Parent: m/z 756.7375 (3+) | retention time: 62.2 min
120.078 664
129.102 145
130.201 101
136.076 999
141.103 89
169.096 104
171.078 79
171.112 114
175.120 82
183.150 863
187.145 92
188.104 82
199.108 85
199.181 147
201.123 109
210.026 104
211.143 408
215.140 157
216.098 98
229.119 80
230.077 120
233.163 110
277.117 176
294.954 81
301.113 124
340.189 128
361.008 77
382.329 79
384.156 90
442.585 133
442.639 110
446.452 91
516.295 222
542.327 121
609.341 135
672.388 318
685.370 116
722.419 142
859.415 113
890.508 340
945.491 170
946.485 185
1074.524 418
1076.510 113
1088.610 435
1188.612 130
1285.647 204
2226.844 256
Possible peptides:
- IDNATLIFEYPTPALGNYKK (90%)
Modified residues: none
Error: +3.0 ppm
Intensity explained: 34%
Bonds covered: 5 of 19
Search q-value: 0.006
Protein match: Uncharacterized protein (HMPREF9195_00874, A0AA87NN72)
Location: 73-92
Order not shown by the fragments: I1-D2, N3-Y10, P11-T12, P13-A14, G16-K20
Assigned peaks: [(609.341, "y5"), (722.419, "y6"), (890.508, "y8"), (1088.610, "y10"), (229.119, "b2"), (129.102, "y1-H2O"), (201.123, "a2"), (301.113, "DNA internal"), (120.078, "imm(F)"), (136.076, "imm(Y)")]

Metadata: Experimental condition: material: cell pellet. Protease for the digest: trypsin. The instrument in this experiment was Q Exactive.